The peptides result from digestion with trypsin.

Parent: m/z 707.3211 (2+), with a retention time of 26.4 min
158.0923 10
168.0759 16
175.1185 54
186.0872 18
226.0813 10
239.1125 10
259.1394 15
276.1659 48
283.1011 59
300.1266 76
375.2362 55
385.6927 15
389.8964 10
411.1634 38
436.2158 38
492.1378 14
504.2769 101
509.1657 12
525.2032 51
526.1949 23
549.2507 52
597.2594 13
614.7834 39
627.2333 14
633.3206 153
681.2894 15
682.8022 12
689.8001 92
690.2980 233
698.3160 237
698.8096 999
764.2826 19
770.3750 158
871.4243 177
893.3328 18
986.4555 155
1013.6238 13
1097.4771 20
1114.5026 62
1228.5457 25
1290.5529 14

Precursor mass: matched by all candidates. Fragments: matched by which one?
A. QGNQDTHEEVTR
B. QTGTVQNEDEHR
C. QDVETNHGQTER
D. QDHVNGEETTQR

Candidate A.

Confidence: very strong, 99%
Interpreted peaks:
a2	158.0923
b2-H2O	168.0759
y1	175.1185
b2	186.0872
int. TH	239.1125
y2-NH3	259.1394
y2	276.1659
b3-NH3	283.1011
b3	300.1266
y3	375.2362
y6^2	385.6927
b4-NH3	411.1634
y7^2	436.2158
y4	504.2769
b5-H2O	525.2032
b5-NH3	526.1949
y9-NH3^2	549.2507
y10^2	614.7834
b6-NH3	627.2333
y5	633.3206
parent-H2O^2	698.3160
parent-NH3^2	698.8096
b7-NH3	764.2826
y6	770.3750
y7	871.4243
b8-NH3	893.3328
y8	986.4555
y9-NH3	1097.4771
y9	1114.5026
y10	1228.5457